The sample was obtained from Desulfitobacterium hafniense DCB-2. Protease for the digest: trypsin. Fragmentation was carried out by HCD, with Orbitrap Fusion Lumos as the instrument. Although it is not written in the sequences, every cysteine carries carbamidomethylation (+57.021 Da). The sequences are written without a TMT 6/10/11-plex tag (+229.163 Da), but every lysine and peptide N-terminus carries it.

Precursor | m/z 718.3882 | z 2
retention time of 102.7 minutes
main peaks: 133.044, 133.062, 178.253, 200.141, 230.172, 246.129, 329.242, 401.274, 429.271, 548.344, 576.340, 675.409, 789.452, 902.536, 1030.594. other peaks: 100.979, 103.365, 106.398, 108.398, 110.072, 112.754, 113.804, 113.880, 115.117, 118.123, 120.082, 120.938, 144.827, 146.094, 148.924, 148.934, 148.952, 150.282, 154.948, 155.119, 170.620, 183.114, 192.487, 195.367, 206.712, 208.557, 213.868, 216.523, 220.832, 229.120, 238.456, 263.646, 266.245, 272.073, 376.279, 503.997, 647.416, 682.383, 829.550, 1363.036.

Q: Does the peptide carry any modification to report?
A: None to report.

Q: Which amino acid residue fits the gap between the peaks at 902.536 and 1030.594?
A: Gap: 128.058 | Match: glutamine (Q) | Residue mass: 128.059

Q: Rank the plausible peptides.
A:
1. AGAFVNLQCLN, 0.99

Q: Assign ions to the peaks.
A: [(133.062, "y1"), (429.271, "b3"), (576.340, "b4"), (675.409, "b5"), (789.452, "b6"), (902.536, "b7"), (1030.594, "b8"), (229.120, "y2-17"), (401.274, "a3"), (548.344, "a4"), (647.416, "a5"), (120.082, "Imm-F"), (133.044, "Imm-C(cam)"), (230.172, "tag ion")]

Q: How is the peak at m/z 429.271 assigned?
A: The annotation at m/z 429.271 is b3, which stands for the first 3 residues (AGA), charge 1+.

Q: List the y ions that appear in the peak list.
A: y1.

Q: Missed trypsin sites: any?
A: Zero missed sites.